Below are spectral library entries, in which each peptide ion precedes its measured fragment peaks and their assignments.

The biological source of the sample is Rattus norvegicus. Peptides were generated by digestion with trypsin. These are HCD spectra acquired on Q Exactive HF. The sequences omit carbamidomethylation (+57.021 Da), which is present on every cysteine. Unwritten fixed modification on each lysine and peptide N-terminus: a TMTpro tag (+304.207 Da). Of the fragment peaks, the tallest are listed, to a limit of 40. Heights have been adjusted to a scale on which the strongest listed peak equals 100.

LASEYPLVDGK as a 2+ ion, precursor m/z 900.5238
136.076,13% [Y immonium] 175.119,12% 179.170,6% 183.149,10% [int. PL-CO] 211.144,16% [int. PL] 230.170,58%
232.177,6% 233.180,10% 270.108,6% 304.021,10% 304.032,6% 304.231,5%
305.214,55% [intact tag] 388.288,9% 390.303,40% [a1] 418.299,91% [b1] 425.240,12% [int. PLVD] 433.273,5%
451.320,28% [y1] 489.336,48% [b2] 508.342,100% [y2] 546.358,12% 548.373,8% [a3] 558.358,6% [b3-H2O]
576.368,36% [b3] 623.369,40% [y3] 645.427,10% 677.415,26% [a4] 687.400,14% [b4-H2O] 703.413,7%
705.411,93% [b4] 722.437,19% [y4] 776.449,7% 840.479,24% [a5] 868.474,51% [b5] 932.574,52% [y6]
965.522,5% [b6] 1078.611,12% [b7] 1095.638,12% [y7] 1103.584,25%
Chance of being right: 0.99

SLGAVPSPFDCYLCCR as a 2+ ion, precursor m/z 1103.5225
120.081,11% [F immonium] 136.076,17% [Y immonium] 138.055,12% 158.092,7% [y1-NH3] 159.092,13% 175.119,27% [y1]
226.118,11% 227.103,7% 230.170,28% 233.180,11% 304.025,40% 305.214,33% [intact tag]
318.123,7% [y2-NH3] 323.225,8% 335.150,7% [y2] 360.155,21% [int. PFD] 364.251,16% [a1] 374.236,8%
388.288,7% 392.246,54% [b1] 418.298,11% 419.257,7% 437.185,7% [int. CYL] 451.319,29%
477.336,11% [a2] 478.154,13% [y3-NH3] 495.181,9% [y3] 505.330,21% [b2] 548.372,8% 562.352,63% [b3]
605.394,42% [a4] 633.389,100% [b4] 698.128,7% 704.463,19% [a5] 732.457,41% [b5] 840.348,7%
931.358,64% [y6] 1290.502,8% [y9] 1474.592,34% [y11] 2049.905,7%
Chance of being right: 0.99